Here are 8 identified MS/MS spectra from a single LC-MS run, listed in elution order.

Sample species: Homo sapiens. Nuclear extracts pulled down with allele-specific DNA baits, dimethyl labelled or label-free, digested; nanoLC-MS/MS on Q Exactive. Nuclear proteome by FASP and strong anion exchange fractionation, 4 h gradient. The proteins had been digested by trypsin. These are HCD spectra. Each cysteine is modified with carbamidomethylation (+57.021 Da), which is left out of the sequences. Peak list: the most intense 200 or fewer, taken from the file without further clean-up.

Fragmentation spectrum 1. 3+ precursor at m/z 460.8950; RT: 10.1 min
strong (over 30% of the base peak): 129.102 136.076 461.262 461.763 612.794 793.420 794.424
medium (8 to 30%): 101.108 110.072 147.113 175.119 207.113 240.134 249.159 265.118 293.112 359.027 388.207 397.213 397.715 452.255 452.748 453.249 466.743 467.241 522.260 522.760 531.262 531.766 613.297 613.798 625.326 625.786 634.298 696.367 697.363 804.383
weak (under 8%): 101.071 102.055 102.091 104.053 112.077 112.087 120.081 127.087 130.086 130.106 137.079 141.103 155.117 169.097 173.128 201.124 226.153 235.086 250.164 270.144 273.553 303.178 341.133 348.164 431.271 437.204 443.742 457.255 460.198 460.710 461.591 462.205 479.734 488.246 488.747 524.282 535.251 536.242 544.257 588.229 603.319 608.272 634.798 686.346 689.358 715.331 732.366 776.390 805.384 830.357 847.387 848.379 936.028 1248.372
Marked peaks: 175.119 is y1 +R | 303.178 is y2 +Q | 431.271 is y3 +K | 689.358 is y5 +EE | 804.383 is y6 +D | 466.743 is y7(2+) +K | 531.262 is y8(2+) +E | 612.794 is y9(2+) +Y | 522.260 is y8-H2O(2+) | 129.102 is a1 | 101.071 is imm(Q) | 101.108 is imm(K) | 102.055 is imm(E) | 112.087 is imm(R-NH3) | 136.076 is imm(Y) | 130.106 is a1 M+1 | 137.079 is imm(Y) M+1 | 467.241 is y7(2+) M+1 | 522.760 is y8-H2O(2+) M+1 | 531.766 is y8(2+) M+1 | 613.297 is y9(2+) M+1 | 613.798 is y9(2+) M+2 | 805.384 is y6 M+1
Peptide call: (+43.01)-IYEKDEEKQR (prob. 90%)
Monoisotopic mass: 1379.6681 Da | Intensity explained: 35% | Order not shown by the fragments: none

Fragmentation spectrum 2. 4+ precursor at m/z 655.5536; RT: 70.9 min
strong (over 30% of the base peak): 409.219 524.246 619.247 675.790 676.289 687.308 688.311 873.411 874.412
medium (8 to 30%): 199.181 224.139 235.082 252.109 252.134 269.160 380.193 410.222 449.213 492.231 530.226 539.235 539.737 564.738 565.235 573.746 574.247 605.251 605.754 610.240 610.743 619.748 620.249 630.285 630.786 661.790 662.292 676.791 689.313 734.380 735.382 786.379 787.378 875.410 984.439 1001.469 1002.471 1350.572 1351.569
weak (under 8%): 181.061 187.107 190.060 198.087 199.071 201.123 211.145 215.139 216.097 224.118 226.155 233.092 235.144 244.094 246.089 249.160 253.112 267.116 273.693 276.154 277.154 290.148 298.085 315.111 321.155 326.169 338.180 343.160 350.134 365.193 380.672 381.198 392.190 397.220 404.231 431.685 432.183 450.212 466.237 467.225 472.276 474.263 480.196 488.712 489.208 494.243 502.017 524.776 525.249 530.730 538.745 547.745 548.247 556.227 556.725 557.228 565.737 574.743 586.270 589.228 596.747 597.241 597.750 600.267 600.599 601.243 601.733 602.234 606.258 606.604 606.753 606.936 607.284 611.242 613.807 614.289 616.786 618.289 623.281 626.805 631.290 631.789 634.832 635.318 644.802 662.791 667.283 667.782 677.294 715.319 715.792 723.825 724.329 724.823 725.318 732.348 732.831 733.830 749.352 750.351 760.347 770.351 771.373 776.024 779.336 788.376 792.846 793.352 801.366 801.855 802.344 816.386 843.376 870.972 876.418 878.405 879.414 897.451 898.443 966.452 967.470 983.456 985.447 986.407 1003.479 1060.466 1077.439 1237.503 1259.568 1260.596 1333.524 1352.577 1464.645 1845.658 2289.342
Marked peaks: 338.180 is y2 +YR | 409.219 is y3 +A | 524.246 is y4 +D | 687.308 is y5 +Y | 786.379 is y6 +V | 873.411 is y7 +S | 1001.469 is y8 +Q | 635.318 is y10(2+) +PK(+43.01) | 252.109 is b2 +NH | 365.193 is b3 +L | 494.243 is b4 +E | 623.281 is b5 +E | 760.347 is b6 +H | 380.672 is b6(2+) | 488.712 is b8(2+) +TD | 539.235 is b9(2+) +T | 1237.503 is b10 +C | 619.247 is b10(2+) | 1350.572 is b11 +L | 675.790 is b11(2+) | 321.155 is y2-NH3 | 392.190 is y3-NH3 | 983.456 is y8-H2O | 984.439 is y8-NH3 | 492.231 is y8-H2O(2+) | 626.805 is y10-NH3(2+) | 235.082 is b2-NH3 | 843.376 is b7-H2O | 480.196 is b8-NH3(2+) | 530.226 is b9-H2O(2+) | 610.240 is b10-H2O(2+) | 610.743 is b10-NH3(2+) | 667.283 is b11-NH3(2+) | 715.319 is b12-H2O(2+) | 715.792 is b12-NH3(2+) | 801.366 is b13-NH3(2+) | 224.118 is a2 | 466.237 is a4 | 187.107 is int(SV) | 198.087 is int(QS-H2O) | 211.145 is int(LP) | 216.097 is int(QS) | 269.160 is int(PK(+43.01)) | 350.134 is int(YDA) | 380.193 is int(HLE) | 397.220 is int(PK(+43.01)Q) | 253.112 is b2 M+1 | 381.198 is int(HLE) M+1 | 410.222 is y3 M+1 | 525.249 is y4 M+1 | 530.730 is b9-H2O(2+) M+1 | 539.737 is b9(2+) M+1 | 611.242 is b10-NH3(2+) M+1 | 619.748 is b10(2+) M+1 | 620.249 is b10(2+) M+2 | 667.782 is b11-NH3(2+) M+1 | 676.289 is b11(2+) M+1 | 676.791 is b11(2+) M+2 | 677.294 is b11(2+) M+3 | 688.311 is y5 M+1 | 689.313 is y5 M+2 | 787.378 is y6 M+1 | 788.376 is y6 M+2 | 874.412 is y7 M+1 | 875.410 is y7 M+2 | 876.418 is y7 M+3 | 985.447 is y8-NH3 M+1 | 1002.471 is y8 M+1 | 1003.479 is y8 M+2 | 1351.569 is b11 M+1 | 1352.577 is b11 M+2
Peptide call: NHLEEHTDTCLPK(+43.01)QSVYDAYR (prob. 99%)
Monoisotopic mass: 2618.1820 Da | Intensity explained: 66% | Order not shown by the fragments: N1-H2, T7-D8, P12-K13, Y20-R21

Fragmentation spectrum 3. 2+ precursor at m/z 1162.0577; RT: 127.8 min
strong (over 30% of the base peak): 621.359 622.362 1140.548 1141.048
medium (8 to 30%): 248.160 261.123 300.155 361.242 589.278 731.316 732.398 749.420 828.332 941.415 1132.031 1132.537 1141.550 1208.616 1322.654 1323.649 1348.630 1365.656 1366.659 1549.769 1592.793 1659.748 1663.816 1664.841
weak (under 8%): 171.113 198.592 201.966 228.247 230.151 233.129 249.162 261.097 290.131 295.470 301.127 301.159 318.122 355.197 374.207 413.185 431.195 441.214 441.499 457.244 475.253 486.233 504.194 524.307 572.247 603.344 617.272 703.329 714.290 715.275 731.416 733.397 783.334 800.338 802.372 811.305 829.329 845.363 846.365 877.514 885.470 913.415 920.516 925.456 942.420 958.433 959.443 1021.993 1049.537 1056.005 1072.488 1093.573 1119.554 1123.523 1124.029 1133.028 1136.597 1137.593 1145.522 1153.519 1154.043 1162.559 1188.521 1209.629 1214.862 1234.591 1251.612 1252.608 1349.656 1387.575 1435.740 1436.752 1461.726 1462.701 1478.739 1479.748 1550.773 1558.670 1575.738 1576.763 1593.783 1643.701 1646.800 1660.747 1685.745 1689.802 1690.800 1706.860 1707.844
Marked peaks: 248.160 is y2 +TK | 361.242 is y3 +I | 524.307 is y4 +Y | 621.359 is y5 +P | 749.420 is y6 +Q | 920.516 is y7 +K(+43.01) | 1136.597 is y9 +SE | 1251.612 is y10 +D | 1365.656 is y11 +N | 1478.739 is y12 +L | 1592.793 is y13 +N | 1706.860 is y14 +N | 171.113 is b2 +LG | 300.155 is b3 +E | 431.195 is b4 +M | 617.272 is b5 +W | 731.316 is b6 +N | 845.363 is b7 +N | 958.433 is b8 +L | 1072.488 is b9 +N | 230.151 is y2-H2O | 603.344 is y5-H2O | 731.416 is y6-H2O | 732.398 is y6-NH3 | 1119.554 is y9-NH3 | 1234.591 is y10-NH3 | 1348.630 is y11-NH3 | 1461.726 is y12-NH3 | 1575.738 is y13-NH3 | 1689.802 is y14-NH3 | 413.185 is b4-H2O | 714.290 is b6-NH3 | 828.332 is b7-NH3 | 941.415 is b8-NH3 | 1685.745 is b14-NH3 | 589.278 is a5 | 1153.519 is precursor-NH3(2+) | 233.129 is int(PY-CO) | 261.123 is int(PY) | 301.127 is int(WN) | 374.207 is int(PYI) | 475.253 is int(PYIT) | 504.194 is int(GEMW) | 249.162 is y2 M+1 | 301.159 is b3 M+1 | 622.362 is y5 M+1 | 733.397 is y6-NH3 M+1 | 829.329 is b7-NH3 M+1 | 846.365 is b7 M+1 | 942.420 is b8-NH3 M+1 | 959.443 is b8 M+1 | 1137.593 is y9 M+1 | 1252.608 is y10 M+1 | 1366.659 is y11 M+1 | 1479.748 is y12 M+1 | 1593.783 is y13 M+1 | 1690.800 is y14-NH3 M+1
Peptide call: LGEMWNNLNDSEK(+43.01)QPYITK (prob. 99%)
Monoisotopic mass: 2322.0950 Da | Intensity explained: 61% | Order not shown by the fragments: L1-G2, S11-E12, T18-K19

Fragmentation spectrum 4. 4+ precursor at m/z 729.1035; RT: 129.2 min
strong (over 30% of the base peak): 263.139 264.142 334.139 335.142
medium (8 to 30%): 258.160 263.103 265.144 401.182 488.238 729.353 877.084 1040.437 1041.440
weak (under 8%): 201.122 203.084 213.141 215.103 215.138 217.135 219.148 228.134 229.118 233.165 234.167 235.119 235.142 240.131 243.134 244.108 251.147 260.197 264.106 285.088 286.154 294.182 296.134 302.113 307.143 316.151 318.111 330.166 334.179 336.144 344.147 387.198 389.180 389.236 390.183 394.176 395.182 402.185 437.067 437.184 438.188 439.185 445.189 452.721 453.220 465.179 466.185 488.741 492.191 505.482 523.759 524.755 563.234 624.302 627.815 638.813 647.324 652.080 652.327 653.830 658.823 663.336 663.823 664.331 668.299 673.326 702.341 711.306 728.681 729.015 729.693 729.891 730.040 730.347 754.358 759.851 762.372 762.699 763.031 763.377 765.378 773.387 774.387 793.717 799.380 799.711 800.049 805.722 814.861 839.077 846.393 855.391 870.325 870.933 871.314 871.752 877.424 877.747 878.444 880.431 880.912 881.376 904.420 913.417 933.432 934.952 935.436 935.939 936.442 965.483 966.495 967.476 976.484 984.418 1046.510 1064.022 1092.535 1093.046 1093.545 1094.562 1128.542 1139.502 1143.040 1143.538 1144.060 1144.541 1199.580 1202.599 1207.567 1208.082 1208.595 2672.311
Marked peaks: 260.197 is y2 +LK | 389.236 is y3 +E | 765.378 is y7 | 965.483 is y9 +SL | 1064.022 is y19(2+) | 1092.535 is y20(2+) +G | 1143.040 is y21(2+) +T | 762.372 is y21(3+) | 1207.567 is y22(2+) +E | 286.154 is b2 +VW | 401.182 is b3 +D | 754.358 is b13-H2O(2+) | 258.160 is a2 | 402.185 is b3 M+1 | 762.699 is y21(3+) M+1 | 763.031 is y21(3+) M+2 | 966.495 is y9 M+1 | 1093.046 is y20(2+) M+1 | 1093.545 is y20(2+) M+2 | 1143.538 is y21(2+) M+1
Peptide call: VWDVETGNCIHTLTGHQSLTSGMELK (prob. 90%)
Monoisotopic mass: 2912.3797 Da | Intensity explained: 13% | Order not shown by the fragments: V1-W2, N8-Q17, S18-L19, T20-M23, L25-K26

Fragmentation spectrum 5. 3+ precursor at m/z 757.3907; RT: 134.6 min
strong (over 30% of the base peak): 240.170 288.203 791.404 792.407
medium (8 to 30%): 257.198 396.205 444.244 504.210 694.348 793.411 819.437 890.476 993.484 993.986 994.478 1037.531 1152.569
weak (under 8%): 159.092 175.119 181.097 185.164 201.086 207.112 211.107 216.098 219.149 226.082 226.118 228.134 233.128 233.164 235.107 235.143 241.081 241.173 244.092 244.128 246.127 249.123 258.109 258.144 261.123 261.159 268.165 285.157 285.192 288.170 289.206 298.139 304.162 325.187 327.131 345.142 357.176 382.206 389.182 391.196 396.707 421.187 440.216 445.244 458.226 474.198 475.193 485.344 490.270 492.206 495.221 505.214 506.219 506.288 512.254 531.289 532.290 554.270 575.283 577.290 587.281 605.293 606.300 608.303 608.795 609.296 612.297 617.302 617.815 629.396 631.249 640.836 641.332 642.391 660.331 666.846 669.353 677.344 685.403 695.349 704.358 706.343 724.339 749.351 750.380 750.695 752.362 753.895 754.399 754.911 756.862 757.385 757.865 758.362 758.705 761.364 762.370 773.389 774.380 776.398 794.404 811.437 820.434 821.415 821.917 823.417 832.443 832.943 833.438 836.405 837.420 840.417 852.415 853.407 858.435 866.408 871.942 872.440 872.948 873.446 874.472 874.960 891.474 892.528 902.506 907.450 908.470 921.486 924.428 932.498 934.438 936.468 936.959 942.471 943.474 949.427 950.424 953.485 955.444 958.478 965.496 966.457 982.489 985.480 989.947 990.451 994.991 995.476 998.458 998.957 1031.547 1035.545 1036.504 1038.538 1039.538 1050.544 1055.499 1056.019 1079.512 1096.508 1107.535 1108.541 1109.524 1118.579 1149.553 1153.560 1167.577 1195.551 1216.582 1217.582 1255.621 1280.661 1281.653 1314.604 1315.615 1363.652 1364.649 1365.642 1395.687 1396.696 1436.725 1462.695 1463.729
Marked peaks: 175.119 is y1 +R | 288.203 is y2 +I | 531.289 is y4 +QD | 694.348 is y5 +Y | 791.404 is y6 +P | 396.205 is y6(2+) | 890.476 is y7 +V | 1037.531 is y8 +F | 1152.569 is y9 +D | 1280.661 is y10 +K | 640.836 is y10(2+) | 1395.687 is y11 +D | 821.415 is y13(2+) +FV | 871.942 is y14(2+) +T | 936.468 is y15(2+) +E | 993.484 is y16(2+) +N | 285.192 is b2 +(+43.01)-KI | 776.398 is b6 | 1118.579 is b9 +VDK | 617.302 is b10(2+) +D | 773.389 is y6-H2O | 774.380 is y6-NH3 | 268.165 is b2-NH3 | 382.206 is b3-NH3 | 612.297 is b5-NH3 | 858.435 is b7-NH3 | 1216.582 is b10-NH3 | 608.303 is b10-H2O(2+) | 608.795 is b10-NH3(2+) | 1363.652 is b11-NH3 | 257.198 is a2 | 757.385 is precursor(3+) | 216.098 is int(NE-CO) | 226.082 is int(NE-H2O) | 228.134 is int(IN) | 233.128 is int(PY-CO) | 244.092 is int(NE) | 244.128 is int(DK) | 249.123 is int(TF) | 261.123 is int(PY) | 327.131 is int(NET-H2O) | 345.142 is int(NET) | 357.176 is int(INE) | 389.182 is int(PYQ) | 391.196 is int(KDF) | 458.226 is int(INET) | 492.206 is int(NETF) | 504.210 is int(PYQD) | 289.206 is y2 M+1 | 396.707 is y6(2+) M+1 | 505.214 is int(PYQD) M+1 | 506.219 is int(PYQD) M+2 | 532.290 is y4 M+1 | 695.349 is y5 M+1 | 792.407 is y6 M+1 | 793.411 is y6 M+2 | 821.917 is y13(2+) M+1 | 891.474 is y7 M+1 | 993.986 is y16(2+) M+1 | 1038.538 is y8 M+1 | 1039.538 is y8 M+2 | 1217.582 is b10-NH3 M+1 | 1281.653 is y10 M+1 | 1364.649 is b11-NH3 M+1 | 1365.642 is b11-NH3 M+2 | 1396.696 is y11 M+1
Peptide call: (+43.01)-KINETFVDKDFVPYQDIR (prob. 99%)
Monoisotopic mass: 2269.1379 Da | Intensity explained: 55% | Order not shown by the fragments: K1-I2, Q15-D16

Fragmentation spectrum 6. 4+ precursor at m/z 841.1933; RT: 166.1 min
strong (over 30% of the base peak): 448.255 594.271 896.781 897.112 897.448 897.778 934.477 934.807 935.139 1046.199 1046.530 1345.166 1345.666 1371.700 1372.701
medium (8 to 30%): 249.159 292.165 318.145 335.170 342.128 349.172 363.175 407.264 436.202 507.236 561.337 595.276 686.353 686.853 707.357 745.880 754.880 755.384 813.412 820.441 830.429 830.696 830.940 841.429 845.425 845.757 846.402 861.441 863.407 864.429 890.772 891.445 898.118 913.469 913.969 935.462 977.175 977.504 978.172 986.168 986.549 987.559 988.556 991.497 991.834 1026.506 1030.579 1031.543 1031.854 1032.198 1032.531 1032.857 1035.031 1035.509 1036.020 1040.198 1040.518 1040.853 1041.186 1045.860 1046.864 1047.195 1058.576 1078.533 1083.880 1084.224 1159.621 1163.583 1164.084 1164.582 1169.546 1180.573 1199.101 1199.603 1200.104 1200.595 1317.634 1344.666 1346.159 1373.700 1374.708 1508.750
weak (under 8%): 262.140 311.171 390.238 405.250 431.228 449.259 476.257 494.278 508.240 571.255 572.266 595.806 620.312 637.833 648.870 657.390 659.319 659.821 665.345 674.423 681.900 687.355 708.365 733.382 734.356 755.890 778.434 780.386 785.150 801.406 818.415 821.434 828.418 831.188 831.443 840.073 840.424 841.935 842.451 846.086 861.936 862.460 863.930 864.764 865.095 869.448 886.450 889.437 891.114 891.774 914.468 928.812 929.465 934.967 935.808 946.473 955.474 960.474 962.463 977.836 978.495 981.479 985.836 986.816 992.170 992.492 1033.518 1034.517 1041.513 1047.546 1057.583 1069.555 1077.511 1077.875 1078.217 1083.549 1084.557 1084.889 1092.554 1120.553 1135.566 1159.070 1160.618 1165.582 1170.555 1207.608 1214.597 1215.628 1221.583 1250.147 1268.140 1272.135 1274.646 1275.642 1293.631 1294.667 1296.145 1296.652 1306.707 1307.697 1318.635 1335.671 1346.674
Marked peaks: 262.140 is y2 +DK | 349.172 is y3 +S | 436.202 is y4 +S | 507.236 is y5 +A | 594.271 is y6 +S | 707.357 is y7 +I | 820.441 is y8 +I | 1030.579 is y10 +PI | 1159.621 is y11 +E | 1274.646 is y12 +D | 637.833 is y12(2+) | 1371.700 is y13 +P | 686.353 is y13(2+) | 1508.750 is y14 +H | 754.880 is y14(2+) | 828.418 is y15(2+) +F | 863.930 is y16(2+) +A | 913.469 is y17(2+) +V | 1163.583 is y22(2+) | 1199.101 is y23(2+) +A | 845.425 is y24(3+) +H | 1296.145 is y25(2+) +G | 864.429 is y25(3+) | 1344.666 is y26(2+) +P | 896.781 is y26(3+) | 934.477 is y27(3+) +L | 977.175 is y28(3+) +K | 561.337 is b4 | 674.423 is b5 +L | 745.880 is y14-H2O(2+) | 1026.506 is y19-NH3(2+) | 1335.671 is y26-H2O(2+) | 657.390 is b5-NH3 | 405.250 is a3 | 292.165 is int(YK) | 342.128 is int(PDE) | 363.175 is int(PGHA) | 665.345 is int(PDEPII) | 508.240 is y5 M+1 | 595.276 is y6 M+1 | 686.853 is y13(2+) M+1 | 687.355 is y13(2+) M+2 | 708.365 is y7 M+1 | 755.384 is y14(2+) M+1 | 755.890 is y14(2+) M+2 | 845.757 is y24(3+) M+1 | 846.086 is y24(3+) M+2 | 864.764 is y25(3+) M+1 | 865.095 is y25(3+) M+2 | 897.112 is y26(3+) M+1 | 897.448 is y26(3+) M+2 | 897.778 is y26(3+) M+3 | 913.969 is y17(2+) M+1 | 914.468 is y17(2+) M+2 | 934.807 is y27(3+) M+1 | 935.139 is y27(3+) M+2 | 977.504 is y28(3+) M+1 | 977.836 is y28(3+) M+2 | 978.172 is y28(3+) M+3 | 1160.618 is y11 M+1 | 1164.084 is y22(2+) M+1 | 1164.582 is y22(2+) M+2 | 1199.603 is y23(2+) M+1 | 1200.104 is y23(2+) M+2 | 1200.595 is y23(2+) M+3 | 1275.642 is y12 M+1 | 1296.652 is y25(2+) M+1 | 1345.166 is y26(2+) M+1 | 1345.666 is y26(2+) M+2 | 1346.159 is y26(2+) M+3 | 1372.701 is y13 M+1 | 1373.700 is y13 M+2 | 1374.708 is y13 M+3
Peptide call: (+43.01)-ILYKLPGHAGSINEVAFHPDEPIIISASSDK (prob. 95%)
Monoisotopic mass: 3360.7354 Da | Intensity explained: 52% | Order not shown by the fragments: I1-Y3, G10-E14, P22-I23, D30-K31

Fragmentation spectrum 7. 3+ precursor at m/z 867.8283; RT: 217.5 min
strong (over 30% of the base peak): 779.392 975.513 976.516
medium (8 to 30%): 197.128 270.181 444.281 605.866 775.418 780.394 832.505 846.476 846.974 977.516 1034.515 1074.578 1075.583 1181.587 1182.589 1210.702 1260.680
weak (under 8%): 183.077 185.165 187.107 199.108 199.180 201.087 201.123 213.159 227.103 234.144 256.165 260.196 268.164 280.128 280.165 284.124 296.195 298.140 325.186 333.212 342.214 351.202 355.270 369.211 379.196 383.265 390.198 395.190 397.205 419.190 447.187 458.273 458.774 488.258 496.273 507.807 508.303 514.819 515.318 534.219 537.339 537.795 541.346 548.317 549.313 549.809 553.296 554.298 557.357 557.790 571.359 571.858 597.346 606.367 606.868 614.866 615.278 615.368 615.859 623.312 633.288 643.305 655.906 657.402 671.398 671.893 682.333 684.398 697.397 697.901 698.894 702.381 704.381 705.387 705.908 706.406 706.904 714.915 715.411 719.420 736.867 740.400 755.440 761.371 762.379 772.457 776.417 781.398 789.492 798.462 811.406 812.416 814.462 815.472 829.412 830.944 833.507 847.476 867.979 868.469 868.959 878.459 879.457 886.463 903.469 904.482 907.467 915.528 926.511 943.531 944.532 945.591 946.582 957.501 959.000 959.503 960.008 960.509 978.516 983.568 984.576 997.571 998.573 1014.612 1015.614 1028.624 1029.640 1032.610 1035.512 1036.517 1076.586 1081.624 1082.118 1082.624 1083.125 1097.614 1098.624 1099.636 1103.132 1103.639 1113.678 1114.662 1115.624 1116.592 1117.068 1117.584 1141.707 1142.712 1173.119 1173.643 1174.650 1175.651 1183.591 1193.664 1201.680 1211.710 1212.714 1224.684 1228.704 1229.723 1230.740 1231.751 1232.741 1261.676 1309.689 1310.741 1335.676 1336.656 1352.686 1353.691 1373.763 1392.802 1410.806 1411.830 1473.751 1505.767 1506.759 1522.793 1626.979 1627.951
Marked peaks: 333.212 is y3 +SVK | 496.273 is y4 +Y | 553.296 is y5 +G | 682.333 is y6 +E | 779.392 is y7 +P | 390.198 is y7(2+) | 878.459 is y8 +V | 975.513 is y9 +P | 488.258 is y9(2+) | 1074.578 is y10 +V | 537.795 is y10(2+) | 1173.643 is y11 +V | 1260.680 is y12 +S | 1373.763 is y13 +L | 1103.132 is y20(2+) | 201.087 is b2 +EA | 298.140 is b3 +P | 397.205 is b4 +V | 1115.624 is b10 | 1228.704 is b11 +L | 671.398 is b12(2+) +L | 714.915 is b13(2+) +S | 761.371 is y7-H2O | 957.501 is y9-H2O | 183.077 is b2-H2O | 280.128 is b3-H2O | 379.196 is b4-H2O | 926.511 is b9-H2O | 1097.614 is b10-H2O | 549.313 is b10-H2O(2+) | 1210.702 is b11-H2O | 1410.806 is b13-H2O | 705.908 is b13-H2O(2+) | 755.440 is b14-H2O(2+) | 369.211 is a4 | 187.107 is int(SV) | 197.128 is int(PV) | 199.108 is int(PE-CO) | 201.123 is int(SL) | 227.103 is int(PE) | 268.164 is int(APV) | 284.124 is int(PEG) | 296.195 is int(VVP) | 447.187 is int(PEGY) | 534.219 is int(PEGYS) | 548.317 is int(PSLHL) | 633.288 is int(PEGYSV) | 643.305 is int(PVPEGY) | 719.420 is int(PSLHLK(+43.01)) | 554.298 is y5 M+1 | 706.406 is b13-H2O(2+) M+1 | 706.904 is b13-H2O(2+) M+2 | 715.411 is b13(2+) M+1 | 780.394 is y7 M+1 | 781.398 is y7 M+2 | 879.457 is y8 M+1 | 976.516 is y9 M+1 | 977.516 is y9 M+2 | 978.516 is y9 M+3 | 1075.583 is y10 M+1 | 1076.586 is y10 M+2 | 1098.624 is b10-H2O M+1 | 1099.636 is b10-H2O M+2 | 1103.639 is y20(2+) M+1 | 1174.650 is y11 M+1 | 1175.651 is y11 M+2 | 1211.710 is b11-H2O M+1 | 1212.714 is b11-H2O M+2 | 1261.676 is y12 M+1
Peptide call: EAPVPSLHLK(+43.01)LLSVVPVPEGYSVK (prob. 99%)
Monoisotopic mass: 2600.4578 Da | Intensity explained: 51% | Order not shown by the fragments: E1-A2, P5-K10, S22-K24

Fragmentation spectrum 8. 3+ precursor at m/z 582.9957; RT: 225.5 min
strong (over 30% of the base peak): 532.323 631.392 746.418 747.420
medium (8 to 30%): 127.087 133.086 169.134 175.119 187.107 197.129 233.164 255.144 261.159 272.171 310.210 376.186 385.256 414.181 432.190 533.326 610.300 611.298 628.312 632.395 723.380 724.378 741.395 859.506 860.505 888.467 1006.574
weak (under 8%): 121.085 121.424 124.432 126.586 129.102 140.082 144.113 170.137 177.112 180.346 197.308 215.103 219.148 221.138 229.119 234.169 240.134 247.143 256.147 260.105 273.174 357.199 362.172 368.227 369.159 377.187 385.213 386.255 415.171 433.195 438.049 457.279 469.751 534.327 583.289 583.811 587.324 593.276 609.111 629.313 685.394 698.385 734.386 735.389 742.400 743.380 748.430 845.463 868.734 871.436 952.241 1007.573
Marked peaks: 175.119 is y1 +R | 272.171 is y2 +P | 385.256 is y3 +L | 532.323 is y4 +F | 631.392 is y5 +V | 746.418 is y6 +D | 859.506 is y7 +L | 1006.574 is y8 +F | 432.190 is b3 +(+43.01)-EMK | 628.312 is b5 +PV | 741.395 is b6 +I | 888.467 is b7 +F | 255.144 is y2-NH3 | 368.227 is y3-NH3 | 414.181 is b3-H2O | 610.300 is b5-H2O | 723.380 is b6-H2O | 871.436 is b7-NH3 | 169.134 is int(PV-CO) | 187.107 is int(DV-CO) | 197.129 is int(PV) | 215.103 is int(DV) | 219.148 is int(VF-CO) | 229.119 is int(LD) | 233.164 is int(IF-CO) | 247.143 is int(VF) | 261.159 is int(IF) | 310.210 is int(PVI) | 362.172 is int(DVF) | 376.186 is int(FLD) | 457.279 is int(PVIF) | 685.394 is int(PVIFLD) | 170.137 is int(PV-CO) M+1 | 234.169 is int(IF-CO) M+1 | 256.147 is y2-NH3 M+1 | 273.174 is y2 M+1 | 377.187 is int(FLD) M+1 | 433.195 is b3 M+1 | 533.326 is y4 M+1 | 534.327 is y4 M+2 | 611.298 is b5-H2O M+1 | 629.313 is b5 M+1 | 632.395 is y5 M+1 | 724.378 is b6-H2O M+1 | 742.400 is b6 M+1 | 747.420 is y6 M+1 | 748.430 is y6 M+2 | 860.505 is y7 M+1 | 1007.573 is y8 M+1
Peptide call: (+43.01)-EMKPVIFLDVFLPR (prob. 99%)
Monoisotopic mass: 1745.9538 Da | Intensity explained: 88% | Order not shown by the fragments: E1-K3, P4-V5